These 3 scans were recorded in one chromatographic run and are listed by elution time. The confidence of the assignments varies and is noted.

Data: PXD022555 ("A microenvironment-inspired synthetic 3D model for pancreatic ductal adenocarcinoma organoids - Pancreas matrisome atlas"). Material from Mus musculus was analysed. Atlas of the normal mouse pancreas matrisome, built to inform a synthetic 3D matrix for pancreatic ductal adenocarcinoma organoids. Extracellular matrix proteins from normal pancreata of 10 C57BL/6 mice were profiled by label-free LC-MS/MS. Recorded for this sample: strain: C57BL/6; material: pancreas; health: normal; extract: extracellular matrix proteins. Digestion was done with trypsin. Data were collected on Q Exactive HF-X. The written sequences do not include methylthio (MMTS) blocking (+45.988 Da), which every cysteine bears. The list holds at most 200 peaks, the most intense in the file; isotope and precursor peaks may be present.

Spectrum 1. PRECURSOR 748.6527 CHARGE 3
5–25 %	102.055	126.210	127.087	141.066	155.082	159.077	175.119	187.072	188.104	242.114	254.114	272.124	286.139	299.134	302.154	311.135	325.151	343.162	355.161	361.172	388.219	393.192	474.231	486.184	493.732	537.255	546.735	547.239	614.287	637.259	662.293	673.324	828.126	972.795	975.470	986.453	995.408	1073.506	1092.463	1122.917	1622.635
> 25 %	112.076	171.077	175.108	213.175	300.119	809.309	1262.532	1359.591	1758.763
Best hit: GEP[Oxidation]GEP[Oxidation]GTAGPP[Oxidation]GPSVGDEDSMR (favoured)
Peak annotations: 1359.591: y13, 300.119: b3, 809.309: y7, 171.077: internal P[Oxidation]G, 1262.532: y12, 1758.763: y18, 242.114: internal GPS, 187.072: b2, 995.408: y9, 325.151: internal GPP[Oxidation]G, 159.077: a2, 127.087: internal GP-CO, 637.259: y5, 393.192: y3, 272.124: a3, 486.184: b5, 155.082: internal GP, 355.161: internal P[Oxidation]GPS, 547.239: y10^2 isotope, 546.735: y10^2, 343.162: internal P[Oxidation]GTA, 175.119: y1, 1092.463: y10, 102.055: E immonium

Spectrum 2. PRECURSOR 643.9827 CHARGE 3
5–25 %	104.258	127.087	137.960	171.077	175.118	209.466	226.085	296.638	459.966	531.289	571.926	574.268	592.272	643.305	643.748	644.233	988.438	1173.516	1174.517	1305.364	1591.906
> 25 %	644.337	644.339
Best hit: GPP[Oxidation]GPP[Oxidation]GPP[Oxidation]GEQGLP[Oxidation]GIEGR (outside chance) / GP[Oxidation]P[Oxidation]GPPGPP[Oxidation]GEQGLP[Oxidation]GIEGR (outside chance) / GP[Oxidation]PGPP[Oxidation]GPP[Oxidation]GEQGLP[Oxidation]GIEGR (outside chance)
Peak annotations (first sequence): 531.289: y5, 988.438: b11, 592.272: b7, 1173.516: b13, 1174.517: b13 isotope, 127.087: a2, 175.118: y1, 171.077: internal P[Oxidation]G

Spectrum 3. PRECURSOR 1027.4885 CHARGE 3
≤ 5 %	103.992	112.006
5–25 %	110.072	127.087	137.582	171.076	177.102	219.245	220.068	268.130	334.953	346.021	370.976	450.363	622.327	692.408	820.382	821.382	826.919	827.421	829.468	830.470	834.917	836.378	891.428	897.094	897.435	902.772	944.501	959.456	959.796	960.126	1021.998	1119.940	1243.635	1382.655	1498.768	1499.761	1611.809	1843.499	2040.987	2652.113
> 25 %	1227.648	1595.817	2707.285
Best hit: GFP[Oxidation]GP[Oxidation]P[Oxidation]GPDGLPGSM[Oxidation]GPP[Oxidation]GTPSVDHGFLVTR (outside chance) / GFP[Oxidation]GP[Oxidation]P[Oxidation]GPDGLP[Oxidation]GSMGPPGTP[Oxidation]SVDHGFLVTR (outside chance)
Peak annotations (first sequence): 1227.648: y11, 1595.817: y15, 829.468: y7, 177.102: a2, 171.076: internal P[Oxidation]G, 2040.987: y20, 830.470: y7 isotope, 944.501: y8, 1498.768: y14, 692.408: y6, 960.126: y29^3 2nd isotope, 1499.761: y14 isotope, 959.796: y29^3 isotope, 827.421: y16^2 isotope, 826.919: y16^2, 268.130: internal P[Oxidation]GP, 110.072: H immonium, 959.456: y29^3, 891.428: y17-H2O^2